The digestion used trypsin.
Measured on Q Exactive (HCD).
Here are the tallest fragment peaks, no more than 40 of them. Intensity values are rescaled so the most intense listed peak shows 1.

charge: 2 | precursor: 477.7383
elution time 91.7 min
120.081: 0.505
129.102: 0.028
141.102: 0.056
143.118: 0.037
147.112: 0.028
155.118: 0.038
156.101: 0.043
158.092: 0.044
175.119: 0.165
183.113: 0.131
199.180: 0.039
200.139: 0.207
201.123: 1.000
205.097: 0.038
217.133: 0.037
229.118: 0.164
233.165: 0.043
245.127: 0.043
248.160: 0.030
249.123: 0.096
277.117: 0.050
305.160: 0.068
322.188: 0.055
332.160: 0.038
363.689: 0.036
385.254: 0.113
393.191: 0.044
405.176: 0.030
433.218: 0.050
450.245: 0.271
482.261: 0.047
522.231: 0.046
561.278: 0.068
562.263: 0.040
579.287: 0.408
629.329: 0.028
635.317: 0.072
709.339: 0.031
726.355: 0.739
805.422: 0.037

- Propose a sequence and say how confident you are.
  DLFEQFR (prob. 99%)

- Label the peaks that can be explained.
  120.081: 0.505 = immonium F
129.102: 0.028 = unknown
141.102: 0.056 = unknown
143.118: 0.037 = unknown
147.112: 0.028 = unknown
155.118: 0.038 = unknown
156.101: 0.043 = unknown
158.092: 0.044 = y1-NH3+
175.119: 0.165 = y1+
183.113: 0.131 = unknown
199.180: 0.039 = unknown
200.139: 0.207 = unknown
201.123: 1.000 = a2+
205.097: 0.038 = unknown
217.133: 0.037 = unknown
229.118: 0.164 = b2+
233.165: 0.043 = unknown
245.127: 0.043 = unknown
248.160: 0.030 = unknown
249.123: 0.096 = int. FE-CO
277.117: 0.050 = int. FE
305.160: 0.068 = y2-NH3+
322.188: 0.055 = y2+
332.160: 0.038 = unknown
363.689: 0.036 = unknown
385.254: 0.113 = unknown
393.191: 0.044 = unknown
405.176: 0.030 = int. FEQ
433.218: 0.050 = y3-NH3+
450.245: 0.271 = y3+
482.261: 0.047 = unknown
522.231: 0.046 = unknown
561.278: 0.068 = y4-H2O+
562.263: 0.040 = y4-NH3+
579.287: 0.408 = y4+
629.329: 0.028 = unknown
635.317: 0.072 = unknown
709.339: 0.031 = unknown
726.355: 0.739 = y5+
805.422: 0.037 = unknown